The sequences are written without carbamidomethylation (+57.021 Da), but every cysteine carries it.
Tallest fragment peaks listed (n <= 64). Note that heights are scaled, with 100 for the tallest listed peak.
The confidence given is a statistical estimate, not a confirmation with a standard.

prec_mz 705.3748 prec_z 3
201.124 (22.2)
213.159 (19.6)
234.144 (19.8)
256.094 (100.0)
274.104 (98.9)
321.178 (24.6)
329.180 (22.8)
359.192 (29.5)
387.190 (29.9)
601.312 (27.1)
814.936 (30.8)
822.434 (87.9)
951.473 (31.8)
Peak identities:
- y2+, 234.144
- y3+, 321.178
- y8+, 822.434
- y9+, 951.473
- y11++, 601.312
- y16++, 814.936
- b3+, 274.104
- b4+, 387.190
- b3-H2O+, 256.094
- a4+, 359.192
- internal-VT, 201.124
- internal-LV, 213.159
- internal-AVTG, 329.180
First choice: GTDLVAVTGVHIEPLGAYSSK
Assignment confidence: fairly high
Mods: none
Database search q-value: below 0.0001
Species: Pseudomonas aeruginosa
Neutral mass: 2113.103 Da
Residues whose order the peaks leave open: G1-D3, A6-V10, H11-I12, P14-Y18, S20-K21

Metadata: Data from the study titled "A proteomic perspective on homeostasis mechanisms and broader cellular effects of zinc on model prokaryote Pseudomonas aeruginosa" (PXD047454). The sample was sourced from Pseudomonas aeruginosa PAO1. Conditions of this sample: material: cells; medium: M9 minimal medium; time: 16 h (mid-log phase). enzyme=trypsin. Run on Q Exactive.